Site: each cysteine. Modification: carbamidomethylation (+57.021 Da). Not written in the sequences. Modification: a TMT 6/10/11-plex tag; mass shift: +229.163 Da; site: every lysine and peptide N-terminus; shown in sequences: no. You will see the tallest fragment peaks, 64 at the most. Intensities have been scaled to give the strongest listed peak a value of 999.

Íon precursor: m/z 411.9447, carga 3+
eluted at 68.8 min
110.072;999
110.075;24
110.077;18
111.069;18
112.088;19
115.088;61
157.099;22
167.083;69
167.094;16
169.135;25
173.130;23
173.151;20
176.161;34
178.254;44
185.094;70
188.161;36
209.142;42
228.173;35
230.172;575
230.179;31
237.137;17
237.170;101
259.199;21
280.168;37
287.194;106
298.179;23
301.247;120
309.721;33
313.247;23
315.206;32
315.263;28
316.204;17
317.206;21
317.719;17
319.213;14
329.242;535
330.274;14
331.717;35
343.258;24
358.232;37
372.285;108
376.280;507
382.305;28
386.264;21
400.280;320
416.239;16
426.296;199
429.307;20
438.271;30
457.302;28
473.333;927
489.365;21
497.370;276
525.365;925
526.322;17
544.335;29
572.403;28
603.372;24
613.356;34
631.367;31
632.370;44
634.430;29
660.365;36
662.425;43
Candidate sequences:
1) VPVHVPK 95%
Modifications: only the fixed ones
Chemical formula: C53[13C]8H102N12[15N]2O12
Monoisotopic mass: 1232.8011 Da
Matched intensity: 75%
Protein: Uncharacterized protein (Dhaf_0948, B8FYC4)
Observed mass: 1232.812 Da
Residues the ladder does not order: none
Peaks accounted for:
376.280 y1+
473.333 y2+
237.170 y2++
572.403 y3+
329.242 b1+
426.296 b2+
525.365 b3+
662.425 b4+
331.717 b4++
301.247 a1+
497.370 a3+
634.430 a4+
209.142 int VH-CO
237.137 int VH
110.072 imm H
230.172 whole tag

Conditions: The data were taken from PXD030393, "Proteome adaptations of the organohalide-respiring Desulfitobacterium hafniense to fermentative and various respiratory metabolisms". The sample derives from Desulfitobacterium hafniense DCB-2. Sample details: strain: DCB-2; material: cells; extract: OFF-Gel peptide fraction; fraction: 12. The digest was prepared with trypsin. The mass spectrometer used was Orbitrap Fusion Lumos, with HCD as the fragmentation method.